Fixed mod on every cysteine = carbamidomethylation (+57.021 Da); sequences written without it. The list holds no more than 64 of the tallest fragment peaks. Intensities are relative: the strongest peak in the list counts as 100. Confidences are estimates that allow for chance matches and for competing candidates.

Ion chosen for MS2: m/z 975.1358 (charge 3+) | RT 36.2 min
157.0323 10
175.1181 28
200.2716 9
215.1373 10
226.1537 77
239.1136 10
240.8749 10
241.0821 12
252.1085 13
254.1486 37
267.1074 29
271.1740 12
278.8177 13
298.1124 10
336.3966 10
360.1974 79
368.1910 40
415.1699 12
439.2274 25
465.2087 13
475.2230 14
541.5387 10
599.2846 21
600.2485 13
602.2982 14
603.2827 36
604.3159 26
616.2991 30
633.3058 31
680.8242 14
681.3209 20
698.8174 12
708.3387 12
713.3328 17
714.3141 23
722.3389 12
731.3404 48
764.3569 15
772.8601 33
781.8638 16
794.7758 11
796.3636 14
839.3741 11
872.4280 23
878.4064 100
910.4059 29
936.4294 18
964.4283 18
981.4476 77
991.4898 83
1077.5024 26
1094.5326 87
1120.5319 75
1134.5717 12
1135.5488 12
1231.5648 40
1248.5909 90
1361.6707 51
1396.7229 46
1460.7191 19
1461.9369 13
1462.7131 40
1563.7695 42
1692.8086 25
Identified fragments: 175.12 y1 | 215.14 int TI | 226.15 a2 | 239.11 int HE-CO | 252.11 int NH | 254.15 b2 | 267.11 int HE | 360.20 y3 | 415.17 int NHY | 475.22 y4 | 603.28 y5 | 616.30 b10(2+) | 633.31 b5 | 680.82 b11(2+) | 681.32 b11(2+) M+1 | 713.33 y6-H2O | 714.31 y6-NH3 | 722.34 b12-H2O(2+) | 731.34 y6 | 772.86 b13-H2O(2+) | 781.86 b13(2+) | 796.36 b6 | 878.41 y7 | 910.41 b7 | 964.43 b8-NH3 | 981.45 b8 | 991.49 y8 | 1077.50 b9-NH3 | 1094.53 b9 | 1120.53 y9 | 1231.56 y10-NH3 | 1248.59 y10 | 1361.67 y11 | 1462.71 y12 | 1563.77 y13 | 1692.81 y14
Suggested sequence: [Delta:H(2)C(2)]-NLQNHYNAIHETTIQELFQQDNAR (85%)
Calculated monoisotopic mass: 2922.4009 Da
Explained intensity: 75%
Protein's organism: Flavobacterium johnsoniae
Observed mass: 2922.386 Da
Residues the ladder does not order: N1-L2, Q3-H5, N22-A23

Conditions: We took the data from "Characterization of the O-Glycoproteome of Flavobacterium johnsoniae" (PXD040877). organism=Flavobacterium johnsoniae UW101. The sample: strain: UW101; material: soluble fraction; extract: SDS-PAGE gel bands, trypsin digest. Protease for the digest: trypsin. These spectra were measured on Orbitrap Fusion Lumos.